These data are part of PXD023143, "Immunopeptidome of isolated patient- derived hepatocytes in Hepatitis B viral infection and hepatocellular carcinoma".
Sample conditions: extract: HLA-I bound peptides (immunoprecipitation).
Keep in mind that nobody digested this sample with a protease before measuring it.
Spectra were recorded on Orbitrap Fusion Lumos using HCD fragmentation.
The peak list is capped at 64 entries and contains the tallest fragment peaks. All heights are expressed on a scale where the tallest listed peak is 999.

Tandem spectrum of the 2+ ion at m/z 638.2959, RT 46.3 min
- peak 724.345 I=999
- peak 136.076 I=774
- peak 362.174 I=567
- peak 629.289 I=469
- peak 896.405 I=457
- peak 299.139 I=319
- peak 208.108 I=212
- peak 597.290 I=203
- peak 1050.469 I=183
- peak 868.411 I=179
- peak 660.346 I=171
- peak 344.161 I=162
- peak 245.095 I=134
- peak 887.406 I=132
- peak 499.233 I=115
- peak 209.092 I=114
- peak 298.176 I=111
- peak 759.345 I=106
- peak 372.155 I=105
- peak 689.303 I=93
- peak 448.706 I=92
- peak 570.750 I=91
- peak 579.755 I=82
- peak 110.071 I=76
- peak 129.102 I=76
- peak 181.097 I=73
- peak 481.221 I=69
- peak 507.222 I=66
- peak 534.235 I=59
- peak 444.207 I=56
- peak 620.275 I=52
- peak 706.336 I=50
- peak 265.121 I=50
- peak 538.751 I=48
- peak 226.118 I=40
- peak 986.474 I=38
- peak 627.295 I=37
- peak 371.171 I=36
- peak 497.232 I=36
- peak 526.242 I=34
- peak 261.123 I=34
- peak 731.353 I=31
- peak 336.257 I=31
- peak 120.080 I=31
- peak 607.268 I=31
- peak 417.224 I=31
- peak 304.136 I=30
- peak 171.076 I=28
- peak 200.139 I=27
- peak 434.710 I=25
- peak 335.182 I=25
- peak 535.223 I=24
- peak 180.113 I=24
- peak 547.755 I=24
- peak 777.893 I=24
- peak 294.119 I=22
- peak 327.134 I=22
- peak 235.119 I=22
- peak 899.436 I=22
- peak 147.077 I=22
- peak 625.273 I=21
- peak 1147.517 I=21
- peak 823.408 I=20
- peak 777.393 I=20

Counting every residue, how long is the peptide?
Its length is 10 residues.

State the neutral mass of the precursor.
Take the m/z, subtract 1.00728, multiply what remains by 2, and you get 1274.577 Da.

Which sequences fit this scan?
  QPYYPQHPM[+15.9949]V, very strong, 99%

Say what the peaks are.
  265.121 y2 +M[+15.9949]V
  362.174 y3 +P
  499.233 y4 +H
  627.295 y5 +Q
  724.345 y6 +P
  887.406 y7 +Y
  444.207 y7++
  1050.469 y8 +Y
  1147.517 y9 +P
  226.118 b2 +QP
  579.755 b9++
  298.176 y3-CH4SO
  344.161 y3-H2O
  481.221 y4-H2O
  660.346 y6-CH4SO
  823.408 y7-CH4SO
  986.474 y8-CH4SO
  208.108 b2-H2O
  209.092 b2-NH3
  371.171 b3-H2O
  372.155 b3-NH3
  534.235 b4-H2O
  535.223 b4-NH3
  759.345 b6-H2O
  896.405 b7-H2O
  448.706 b7-H2O++
  497.232 b8-H2O++
  570.750 b9-H2O++
  629.289 p-H2O++
  235.119 internal HP
  245.095 internal PM[+15.9949]
  261.123 internal PY
  299.139 internal YY-CO
  327.134 internal YY
  526.242 internal YPQH
  607.268 internal PQHPM[+15.9949]
  110.071 imm. H
  136.076 imm. Y

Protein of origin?
Nuclear factor of activated T-cells, cytoplasmic 2 (NFATC2, Q13469), residues 705 to 714.

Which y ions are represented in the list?
y2, y3, y4, y5, y6, y7, y8 and y9.

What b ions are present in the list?
b2 and b9.